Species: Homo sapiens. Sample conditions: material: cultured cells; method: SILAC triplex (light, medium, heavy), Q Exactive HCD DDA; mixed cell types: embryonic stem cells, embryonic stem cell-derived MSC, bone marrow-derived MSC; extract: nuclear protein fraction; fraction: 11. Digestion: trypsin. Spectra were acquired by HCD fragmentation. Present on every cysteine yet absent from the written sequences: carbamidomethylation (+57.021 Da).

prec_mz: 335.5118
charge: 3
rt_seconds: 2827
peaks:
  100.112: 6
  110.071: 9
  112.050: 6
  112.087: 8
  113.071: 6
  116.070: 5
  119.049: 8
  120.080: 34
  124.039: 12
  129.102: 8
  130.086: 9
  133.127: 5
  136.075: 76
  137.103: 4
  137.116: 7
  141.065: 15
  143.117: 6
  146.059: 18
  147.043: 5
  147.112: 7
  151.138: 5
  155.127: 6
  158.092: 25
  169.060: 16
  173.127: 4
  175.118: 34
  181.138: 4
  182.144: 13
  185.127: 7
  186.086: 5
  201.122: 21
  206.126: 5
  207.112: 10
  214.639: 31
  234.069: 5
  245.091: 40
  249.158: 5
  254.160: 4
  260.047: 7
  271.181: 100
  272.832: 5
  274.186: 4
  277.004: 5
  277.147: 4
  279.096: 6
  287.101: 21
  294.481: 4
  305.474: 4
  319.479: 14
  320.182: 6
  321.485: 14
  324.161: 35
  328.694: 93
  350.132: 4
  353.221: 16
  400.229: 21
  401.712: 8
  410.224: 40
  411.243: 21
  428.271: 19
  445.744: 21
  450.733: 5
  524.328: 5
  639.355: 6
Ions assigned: 175.118: y1+ +R, 428.271: y3+ +PR, 214.639: y3++, 271.181: y4++ +I, 328.694: y5++ +D, 410.224: y6++ +Y, 445.744: y7++ +A, 186.086: b2+ +NA, 411.243: y3-NH3+, 206.126: y3-NH3++, 524.328: y4-NH3+, 639.355: y5-NH3+, 320.182: y5-NH3++, 401.712: y6-NH3++, 169.060: b2-NH3+, 158.092: a2+, 254.160: internal-PR, 279.096: internal-YD, 350.132: internal-AYD, 112.087: immonium R-NH3, 136.075: immonium Y
Suggested sequence: NAYDIPRR
Confidence: 99%
Chemical formula: C43H69N15O13; Monoisotopic mass: 1003.5199 Da; Explained intensity: 54%; Backbone bonds with an ion: 6 of 7; Residues the ladder does not order: P6-R7